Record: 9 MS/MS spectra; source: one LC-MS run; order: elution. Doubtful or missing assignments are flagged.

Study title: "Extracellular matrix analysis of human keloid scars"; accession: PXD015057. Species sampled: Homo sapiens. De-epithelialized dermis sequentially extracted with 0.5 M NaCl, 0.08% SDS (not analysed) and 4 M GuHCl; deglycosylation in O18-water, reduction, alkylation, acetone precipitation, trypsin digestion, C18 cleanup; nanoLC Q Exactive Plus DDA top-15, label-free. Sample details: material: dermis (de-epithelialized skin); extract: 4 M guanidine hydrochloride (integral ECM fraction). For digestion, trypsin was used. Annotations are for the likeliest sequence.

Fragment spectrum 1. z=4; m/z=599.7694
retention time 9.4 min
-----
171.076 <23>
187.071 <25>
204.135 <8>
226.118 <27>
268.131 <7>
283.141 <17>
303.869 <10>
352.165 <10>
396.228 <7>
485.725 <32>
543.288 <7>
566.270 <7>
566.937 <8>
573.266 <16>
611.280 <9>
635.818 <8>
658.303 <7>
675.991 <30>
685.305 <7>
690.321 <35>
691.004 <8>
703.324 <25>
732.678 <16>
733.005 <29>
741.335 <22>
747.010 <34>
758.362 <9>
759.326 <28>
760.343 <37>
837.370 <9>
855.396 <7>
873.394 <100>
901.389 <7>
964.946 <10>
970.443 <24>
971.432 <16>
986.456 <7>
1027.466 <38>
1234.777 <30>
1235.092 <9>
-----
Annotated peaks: y2+ at 204.135, y7+ at 703.324, y7++ at 352.165, y8+ at 760.343, y9+ at 873.394, y10+ at 970.443, y10++ at 485.725, y11+ at 1027.466, b2+ at 187.071, b6+ at 573.266, b8+ at 759.326, b15++ at 685.305, y9-H2O+ at 855.396, int P(+15.99)G at 171.076, int PQ at 226.118, int GPQ at 283.141
Call: GESGNKGEP(+15.99)GSAGPQGPP(+15.99)GPSGEEGK [speculative]

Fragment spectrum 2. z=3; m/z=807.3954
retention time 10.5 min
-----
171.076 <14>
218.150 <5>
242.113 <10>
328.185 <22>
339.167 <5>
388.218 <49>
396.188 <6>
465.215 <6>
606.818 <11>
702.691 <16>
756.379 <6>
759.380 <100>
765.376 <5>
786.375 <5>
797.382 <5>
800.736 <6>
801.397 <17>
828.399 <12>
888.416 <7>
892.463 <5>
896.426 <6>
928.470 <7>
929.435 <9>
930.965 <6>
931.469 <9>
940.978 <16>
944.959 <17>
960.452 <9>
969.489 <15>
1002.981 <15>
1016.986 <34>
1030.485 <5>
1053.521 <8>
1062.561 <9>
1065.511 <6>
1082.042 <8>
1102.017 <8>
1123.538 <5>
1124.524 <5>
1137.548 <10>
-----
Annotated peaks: y2+ at 218.150, y4+ at 388.218, y10+ at 928.470, y13++ at 606.818, y16++ at 756.379, y18++ at 828.399, y19++ at 892.463, y20++ at 940.978, y21++ at 969.489, y23++ at 1053.521, y24++ at 1082.042, y25+++ at 759.380, b9+ at 765.376, b20++ at 896.426, b22++ at 960.452, b23++ at 1016.986, b25++ at 1102.017, b26++ at 1137.548, b6-H2O+ at 465.215, prec-H2O+++ at 801.397, int P(+15.99)G at 171.076, int P(+15.99)GA at 242.113, int P(+15.99)GPA at 339.167, int P(+15.99)GPAG at 396.188
Call: GSP(+15.99)GPAGPKGSP(+15.99)GEAGRP(+15.99)GEAGLP(+15.99)GAK [fair]

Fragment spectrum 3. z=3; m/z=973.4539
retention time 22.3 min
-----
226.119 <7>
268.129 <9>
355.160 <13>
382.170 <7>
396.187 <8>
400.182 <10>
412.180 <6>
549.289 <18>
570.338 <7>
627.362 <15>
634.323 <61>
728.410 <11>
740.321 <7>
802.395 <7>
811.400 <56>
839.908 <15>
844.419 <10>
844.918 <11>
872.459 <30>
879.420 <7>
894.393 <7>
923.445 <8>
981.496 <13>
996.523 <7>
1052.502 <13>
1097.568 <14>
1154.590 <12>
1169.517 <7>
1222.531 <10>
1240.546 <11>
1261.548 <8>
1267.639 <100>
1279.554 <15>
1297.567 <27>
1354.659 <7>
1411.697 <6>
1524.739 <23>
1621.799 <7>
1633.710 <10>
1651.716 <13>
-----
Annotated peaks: y5+ at 570.338, y6+ at 627.362, y7+ at 728.410, y9+ at 872.459, y11+ at 1097.568, y11++ at 549.289, y12+ at 1154.590, y13+ at 1267.639, y13++ at 634.323, y14+ at 1354.659, y15+ at 1411.697, y16+ at 1524.739, y17+ at 1621.799, y17++ at 811.400, y18++ at 839.908, y23++ at 1052.502, b5+ at 400.182, b14+ at 1169.517, b15+ at 1240.546, b16+ at 1297.567, b20+ at 1651.716, y17-H2O++ at 802.395, b5-H2O+ at 382.170, b9-H2O+ at 740.321, b11-H2O+ at 894.393, b15-H2O+ at 1222.531, b16-H2O+ at 1279.554, b20-H2O+ at 1633.710, int PQ at 226.119, int GPP(+15.99) at 268.129, int SGPP(+15.99) at 355.160, int P(+15.99)GPQ at 396.187
Call: GPTGSP(+15.99)GTSGPP(+15.99)GSAGPP(+15.99)GSP(+15.99)GPQGSTGPQGIR [tentative]

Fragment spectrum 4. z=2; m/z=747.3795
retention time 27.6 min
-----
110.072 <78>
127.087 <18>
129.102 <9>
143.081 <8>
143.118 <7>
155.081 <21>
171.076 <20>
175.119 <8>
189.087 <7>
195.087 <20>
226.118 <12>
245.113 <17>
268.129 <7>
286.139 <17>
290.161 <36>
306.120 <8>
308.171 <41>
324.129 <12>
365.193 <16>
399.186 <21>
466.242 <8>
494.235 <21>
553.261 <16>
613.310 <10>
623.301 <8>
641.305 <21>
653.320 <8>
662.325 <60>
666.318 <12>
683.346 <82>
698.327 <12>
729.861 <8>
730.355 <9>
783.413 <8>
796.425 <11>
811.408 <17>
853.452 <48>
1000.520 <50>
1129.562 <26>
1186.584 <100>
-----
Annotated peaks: y1+ at 175.119, y7+ at 683.346, y8+ at 796.425, y9+ at 853.452, y10+ at 1000.520, y11+ at 1129.562, y12+ at 1186.584, y13++ at 662.325, b3+ at 308.171, b4+ at 365.193, b5+ at 494.235, b6+ at 641.305, b7+ at 698.327, b8+ at 811.408, y7-NH3+ at 666.318, y13-H2O++ at 653.320, b3-H2O+ at 290.161, a2+ at 143.118, a5+ at 466.242, a6+ at 613.310, a8+ at 783.413, int GP-CO at 127.087, int P(+15.99)G-CO at 143.081, int GP at 155.081, int P(+15.99)G at 171.076, int HG at 195.087, int AGP at 226.118, int HGE-H2O at 306.120, int HGE at 324.129, imm H at 110.072
Call: GLHGEFGLP(+15.99)GP(+15.99)AGPR [speculative]; GLHGEFGLP(+15.99)GPAGP(+15.99)R [speculative]
Same sequence; the site is what is uncertain.

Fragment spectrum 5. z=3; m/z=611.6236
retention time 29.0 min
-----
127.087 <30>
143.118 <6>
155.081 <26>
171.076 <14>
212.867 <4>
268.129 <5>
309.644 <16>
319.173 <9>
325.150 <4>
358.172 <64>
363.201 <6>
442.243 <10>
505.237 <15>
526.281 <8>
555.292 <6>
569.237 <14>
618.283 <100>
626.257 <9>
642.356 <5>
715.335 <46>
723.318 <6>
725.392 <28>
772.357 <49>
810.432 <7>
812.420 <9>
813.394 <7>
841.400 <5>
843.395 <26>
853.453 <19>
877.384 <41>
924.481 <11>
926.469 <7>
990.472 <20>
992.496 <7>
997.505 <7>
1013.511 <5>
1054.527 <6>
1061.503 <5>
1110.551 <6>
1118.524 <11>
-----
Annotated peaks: y3+ at 319.173, y5+ at 505.237, y6+ at 618.283, y6++ at 309.644, y7+ at 715.335, y7++ at 358.172, y8+ at 772.357, y9+ at 843.395, y12+ at 1110.551, b2+ at 155.081, b3+ at 268.129, b4+ at 325.150, b6+ at 569.237, b7+ at 626.257, b8+ at 723.318, b10+ at 877.384, b11+ at 990.472, b12+ at 1061.503, b13+ at 1118.524, a2+ at 127.087, int P(+15.99)G at 171.076
Call: GPP(+15.99)GP(+15.99)MGPPGLAGPP(+15.99)GESGR [tentative]; GPP(+15.99)GPM(+15.99)GPPGLAGPP(+15.99)GESGR [speculative]
Same sequence; the site is what is uncertain.

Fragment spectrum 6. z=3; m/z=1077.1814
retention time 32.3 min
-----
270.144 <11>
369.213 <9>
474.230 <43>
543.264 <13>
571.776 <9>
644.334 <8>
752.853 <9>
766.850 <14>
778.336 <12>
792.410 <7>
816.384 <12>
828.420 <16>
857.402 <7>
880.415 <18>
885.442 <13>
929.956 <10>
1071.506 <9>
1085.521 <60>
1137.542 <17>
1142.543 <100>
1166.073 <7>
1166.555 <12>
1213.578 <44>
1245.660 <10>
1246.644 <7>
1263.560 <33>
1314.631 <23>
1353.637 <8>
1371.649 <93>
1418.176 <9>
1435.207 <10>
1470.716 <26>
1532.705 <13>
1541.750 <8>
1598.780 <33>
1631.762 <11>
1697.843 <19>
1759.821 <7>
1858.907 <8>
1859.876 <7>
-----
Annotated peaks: y4+ at 474.230, y6+ at 644.334, y8+ at 828.420, y9+ at 885.442, y11+ at 1085.521, y11++ at 543.264, y12+ at 1142.543, y12++ at 571.776, y13+ at 1213.578, y14+ at 1314.631, y15+ at 1371.649, y16+ at 1470.716, y17+ at 1541.750, y18+ at 1598.780, y19+ at 1697.843, b9+ at 778.336, b14+ at 1263.560, b17+ at 1532.705, b17++ at 766.850, b18+ at 1631.762, b18++ at 816.384, b20+ at 1759.821, b20++ at 880.415, b21+ at 1858.907, b21++ at 929.956, y15-H2O+ at 1353.637, prec-NH3+++ at 1071.506, int P(+15.99)GV at 270.144, int P(+15.99)GVV at 369.213
Call: GPSGPP(+15.99)GPDGNKGEP(+15.99)GVVGAVGTAGP(+15.99)SGPSGLP(+15.99)GER [speculative]

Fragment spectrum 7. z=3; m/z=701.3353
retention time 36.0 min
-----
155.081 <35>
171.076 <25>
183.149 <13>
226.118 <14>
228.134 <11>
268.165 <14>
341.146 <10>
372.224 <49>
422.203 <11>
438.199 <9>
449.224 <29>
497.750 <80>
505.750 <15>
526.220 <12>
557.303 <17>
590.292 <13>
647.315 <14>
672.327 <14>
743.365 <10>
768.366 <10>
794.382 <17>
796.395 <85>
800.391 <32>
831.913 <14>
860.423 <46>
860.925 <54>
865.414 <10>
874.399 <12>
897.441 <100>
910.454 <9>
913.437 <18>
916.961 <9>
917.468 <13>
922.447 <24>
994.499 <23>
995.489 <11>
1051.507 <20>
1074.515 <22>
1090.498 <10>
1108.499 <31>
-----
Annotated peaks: y4+ at 372.224, y6+ at 557.303, y7+ at 672.327, y8+ at 743.365, y9+ at 800.391, y10+ at 897.441, y10++ at 449.224, y11+ at 994.499, y11++ at 497.750, y12+ at 1051.507, b4+ at 341.146, b5+ at 438.199, b13+ at 1108.499, b13-H2O+ at 1090.498, int PG at 155.081, int P(+15.99)G at 171.076, int QP at 226.118, int PGPP(+15.99)G at 422.203
Call: GEPGPP(+15.99)GPAGFAGPPGADGQPGAK [speculative]

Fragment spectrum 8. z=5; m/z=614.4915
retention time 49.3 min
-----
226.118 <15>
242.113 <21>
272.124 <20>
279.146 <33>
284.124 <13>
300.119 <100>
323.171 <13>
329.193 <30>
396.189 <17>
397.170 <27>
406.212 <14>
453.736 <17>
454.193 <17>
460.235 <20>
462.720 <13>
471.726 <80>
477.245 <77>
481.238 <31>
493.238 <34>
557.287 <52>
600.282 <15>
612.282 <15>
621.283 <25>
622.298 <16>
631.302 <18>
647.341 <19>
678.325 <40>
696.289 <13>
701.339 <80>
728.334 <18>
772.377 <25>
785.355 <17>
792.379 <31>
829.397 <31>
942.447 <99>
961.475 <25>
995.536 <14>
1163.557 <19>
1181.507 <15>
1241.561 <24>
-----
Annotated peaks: y3+ at 329.193, y4+ at 460.235, y5+ at 557.287, y5++ at 279.146, y7+ at 701.339, y8+ at 772.377, y9+ at 829.397, y10+ at 942.447, y10++ at 471.726, y13+ at 1241.561, y13++ at 621.283, y10-H2O++ at 462.720, y13-H2O++ at 612.282, int PQ at 226.118, int GAP(+15.99) at 242.113, int P(+15.99)GE at 300.119, int PPGA at 323.171, int P(+15.99)GPQ at 396.189, int PP(+15.99)GE at 397.170, int PGPPGA at 477.245, int PPGAP(+15.99)G at 493.238
Call: GLPGPPGAP(+15.99)GPQGFQGPP(+15.99)GEP(+15.99)GEP(+15.99)GASGPMGPR [speculative]; GLP(+15.99)GPPGAPGPQGFQGPP(+15.99)GEP(+15.99)GEP(+15.99)GASGPMGPR [speculative]; GLP(+15.99)GPPGAP(+15.99)GPQGFQGPPGEP(+15.99)GEP(+15.99)GASGPMGPR [speculative]
Same sequence; the site is what is uncertain.

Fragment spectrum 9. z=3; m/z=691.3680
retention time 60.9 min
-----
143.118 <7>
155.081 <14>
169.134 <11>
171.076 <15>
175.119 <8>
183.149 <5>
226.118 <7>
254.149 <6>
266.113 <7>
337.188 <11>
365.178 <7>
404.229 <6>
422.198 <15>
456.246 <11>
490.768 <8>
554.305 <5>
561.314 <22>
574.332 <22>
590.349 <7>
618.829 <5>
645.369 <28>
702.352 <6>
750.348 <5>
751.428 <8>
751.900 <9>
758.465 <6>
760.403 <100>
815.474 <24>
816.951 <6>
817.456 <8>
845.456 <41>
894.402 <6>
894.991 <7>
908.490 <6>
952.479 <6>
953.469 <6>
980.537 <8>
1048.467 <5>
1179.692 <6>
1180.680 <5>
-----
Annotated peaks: y1+ at 175.119, y4+ at 404.229, y6+ at 574.332, y7+ at 645.369, y8+ at 758.465, y9+ at 815.474, y13+ at 1179.692, y13++ at 590.349, y17++ at 751.428, int PGA at 226.118
Call: GSP(+15.99)GAQGPPGAPGPLGIAGITGAR [speculative]